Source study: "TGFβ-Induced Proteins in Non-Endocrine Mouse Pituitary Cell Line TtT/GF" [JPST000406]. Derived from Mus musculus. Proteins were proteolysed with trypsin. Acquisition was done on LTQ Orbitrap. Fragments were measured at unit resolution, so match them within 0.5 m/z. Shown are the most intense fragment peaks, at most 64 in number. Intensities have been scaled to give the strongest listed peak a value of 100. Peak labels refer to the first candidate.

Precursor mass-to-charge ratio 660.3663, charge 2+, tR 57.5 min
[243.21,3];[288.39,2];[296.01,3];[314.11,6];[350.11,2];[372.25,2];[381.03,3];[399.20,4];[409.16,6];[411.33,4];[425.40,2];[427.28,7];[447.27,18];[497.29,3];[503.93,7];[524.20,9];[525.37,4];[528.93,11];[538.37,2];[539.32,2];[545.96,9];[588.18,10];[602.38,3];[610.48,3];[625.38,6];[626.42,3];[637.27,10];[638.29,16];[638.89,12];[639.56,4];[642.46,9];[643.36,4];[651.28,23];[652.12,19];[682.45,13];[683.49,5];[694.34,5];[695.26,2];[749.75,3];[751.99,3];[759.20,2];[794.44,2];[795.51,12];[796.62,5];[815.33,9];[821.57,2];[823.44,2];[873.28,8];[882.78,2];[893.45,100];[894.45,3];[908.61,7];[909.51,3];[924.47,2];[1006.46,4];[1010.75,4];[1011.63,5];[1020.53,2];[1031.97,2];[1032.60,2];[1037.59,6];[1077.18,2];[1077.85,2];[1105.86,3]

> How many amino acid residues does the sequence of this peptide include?
A total of 12 residues.

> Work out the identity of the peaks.
497.29: y4 | 610.48: y5 +L | 893.45: y8 +PGE | 447.27: y8++ | 1006.46: y9 +L | 243.21: b2 +EL | 314.11: b3 +A | 427.28: b4 +L | 524.20: b5 +P | 823.44: b8 +GEL | 924.47: b9 +T | 296.01: b3-H2O | 409.16: b4-H2O | 399.20: a4 | 795.51: a8 | 651.28: precursor-H2O++ | 894.45: y8 13C

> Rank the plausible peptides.
ELALPGELTQSR(+6.02)
Confidence in the match: 0.99
Alternatives: none

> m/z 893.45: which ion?
The annotation at m/z 893.45 is y8, which stands for the last 8 residues (PGELTQSR), charge 1+.

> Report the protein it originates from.
Vacuolar protein sorting-associated protein 26A (Vps26a, P40336), residues 94 to 105.